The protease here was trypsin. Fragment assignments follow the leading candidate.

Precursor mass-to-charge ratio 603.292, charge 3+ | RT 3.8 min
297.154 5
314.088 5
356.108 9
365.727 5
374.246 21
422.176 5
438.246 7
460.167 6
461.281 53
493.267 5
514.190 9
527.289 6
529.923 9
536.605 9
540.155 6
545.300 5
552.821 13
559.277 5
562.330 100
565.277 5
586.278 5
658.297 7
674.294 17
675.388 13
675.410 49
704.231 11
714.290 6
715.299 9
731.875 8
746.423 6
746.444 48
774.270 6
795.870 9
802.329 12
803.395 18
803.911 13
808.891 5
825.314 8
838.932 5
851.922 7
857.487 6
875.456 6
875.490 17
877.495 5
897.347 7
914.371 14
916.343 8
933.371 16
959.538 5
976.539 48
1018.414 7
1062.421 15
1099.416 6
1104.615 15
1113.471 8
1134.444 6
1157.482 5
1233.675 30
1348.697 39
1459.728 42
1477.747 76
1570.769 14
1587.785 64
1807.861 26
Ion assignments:
y3 +AKR: 374.25
y4 +S: 461.28
y5 +T: 562.33
y6 +L: 675.41
y7 +A: 746.44
y8 +E: 875.49
y8++: 438.25
y9 +T: 976.54
y10 +K: 1104.62
y10++: 552.82
y11 +E: 1233.68
y12 +D: 1348.70
y13 +E: 1477.75
y14++ +Q: 803.40
b4: 460.17
b6 +DE: 704.23
b8 +KT: 933.37
b9 +E: 1062.42
b12++ +ALT: 674.29
y5-NH3: 545.30
y8-H2O: 857.49
y13-H2O: 1459.73
y14-H2O: 1587.79
b8-NH3: 916.34
p: 1807.86
Matches: {"DSQEDEKTEALTSAKR": "99%"}
Modifications: none
Calculated mass: 1806.8595 Da
Bonds covered: 12 of 15
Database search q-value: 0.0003
Order not fixed by the main ion series: D1-S2, A14-R16